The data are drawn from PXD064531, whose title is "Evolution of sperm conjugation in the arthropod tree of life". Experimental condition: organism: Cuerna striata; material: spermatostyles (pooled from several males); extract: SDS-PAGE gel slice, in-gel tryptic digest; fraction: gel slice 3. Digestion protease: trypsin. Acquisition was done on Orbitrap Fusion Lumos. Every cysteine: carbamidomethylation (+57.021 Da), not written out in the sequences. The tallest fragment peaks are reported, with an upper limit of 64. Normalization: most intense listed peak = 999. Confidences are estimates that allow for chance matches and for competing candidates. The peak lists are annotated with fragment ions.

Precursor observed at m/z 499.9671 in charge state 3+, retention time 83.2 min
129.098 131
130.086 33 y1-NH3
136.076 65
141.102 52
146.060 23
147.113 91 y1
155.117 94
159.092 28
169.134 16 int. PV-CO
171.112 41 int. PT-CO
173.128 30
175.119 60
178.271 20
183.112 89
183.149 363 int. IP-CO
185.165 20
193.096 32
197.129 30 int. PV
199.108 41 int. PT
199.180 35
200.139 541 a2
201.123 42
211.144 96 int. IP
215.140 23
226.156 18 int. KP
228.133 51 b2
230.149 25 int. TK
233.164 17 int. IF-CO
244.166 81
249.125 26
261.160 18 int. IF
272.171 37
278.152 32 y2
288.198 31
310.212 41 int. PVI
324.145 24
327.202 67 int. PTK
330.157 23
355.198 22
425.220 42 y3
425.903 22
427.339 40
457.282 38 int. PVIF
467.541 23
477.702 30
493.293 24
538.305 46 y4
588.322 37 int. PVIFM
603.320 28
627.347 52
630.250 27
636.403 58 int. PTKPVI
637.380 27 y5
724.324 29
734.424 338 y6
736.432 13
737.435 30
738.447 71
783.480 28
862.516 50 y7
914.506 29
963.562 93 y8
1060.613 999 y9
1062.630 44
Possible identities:
1. NIPIPTKPVIFMK (prob. 0.99)
Mods: none
Elemental formula: C72H120N16O16S
Calculated monoisotopic mass: 1496.8789 Da
Share of listed intensity explained: 69%
Cleavages seen: 10 of 12
Order not shown by the fragments: N1-I2, P3-I4